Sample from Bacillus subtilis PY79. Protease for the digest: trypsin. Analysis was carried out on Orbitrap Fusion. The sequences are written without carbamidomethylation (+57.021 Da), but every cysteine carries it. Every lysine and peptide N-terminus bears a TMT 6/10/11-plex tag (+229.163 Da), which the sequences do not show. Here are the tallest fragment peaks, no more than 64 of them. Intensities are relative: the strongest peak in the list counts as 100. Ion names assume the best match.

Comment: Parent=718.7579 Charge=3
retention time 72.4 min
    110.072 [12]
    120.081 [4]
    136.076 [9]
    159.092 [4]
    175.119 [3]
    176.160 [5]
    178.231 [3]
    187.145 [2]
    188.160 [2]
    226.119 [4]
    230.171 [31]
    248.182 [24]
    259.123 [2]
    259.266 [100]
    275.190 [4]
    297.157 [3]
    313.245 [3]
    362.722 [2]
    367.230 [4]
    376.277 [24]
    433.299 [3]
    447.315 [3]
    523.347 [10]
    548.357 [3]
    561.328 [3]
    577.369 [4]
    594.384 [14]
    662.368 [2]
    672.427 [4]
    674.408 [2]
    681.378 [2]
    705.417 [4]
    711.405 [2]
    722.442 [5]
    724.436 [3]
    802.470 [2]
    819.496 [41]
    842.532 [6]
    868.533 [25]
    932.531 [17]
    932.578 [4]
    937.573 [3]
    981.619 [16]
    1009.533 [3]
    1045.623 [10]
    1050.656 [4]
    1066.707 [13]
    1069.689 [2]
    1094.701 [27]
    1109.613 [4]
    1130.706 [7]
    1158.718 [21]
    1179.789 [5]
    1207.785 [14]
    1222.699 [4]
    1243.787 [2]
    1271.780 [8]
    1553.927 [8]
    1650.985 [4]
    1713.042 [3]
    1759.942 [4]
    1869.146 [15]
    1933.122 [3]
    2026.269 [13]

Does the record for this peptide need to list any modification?
Yes, report oxidation on M1 and oxidation on M2.

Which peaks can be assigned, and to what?
376.277 is y1 +K | 523.347 is y2 +F | 594.384 is y3 +A | 722.442 is y4 +Q | 819.496 is y5 +P | 932.578 is y6 +L | 1109.613 is b5 | 1222.699 is b6 +L | 705.417 is y4-NH3 | 802.470 is y5-NH3 | 932.531 is b4-CH4SO | 1045.623 is b5-CH4SO | 1271.780 is b7-CH4SO | 120.081 is imm(F) | 230.171 is tag ion

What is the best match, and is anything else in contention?
1. M(ox)M(ox)KDLLLPQAFK (high)

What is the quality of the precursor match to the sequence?
The error is -2.0 ppm relative to the theoretical m/z of 718.7593.

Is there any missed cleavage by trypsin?
After K3; 1 in total.

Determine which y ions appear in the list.
y1, y2, y3, y4, y5 and y6.

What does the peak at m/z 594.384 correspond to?
That peak, m/z 594.384, is y3: the last 3 residues (AFK), charge 1+.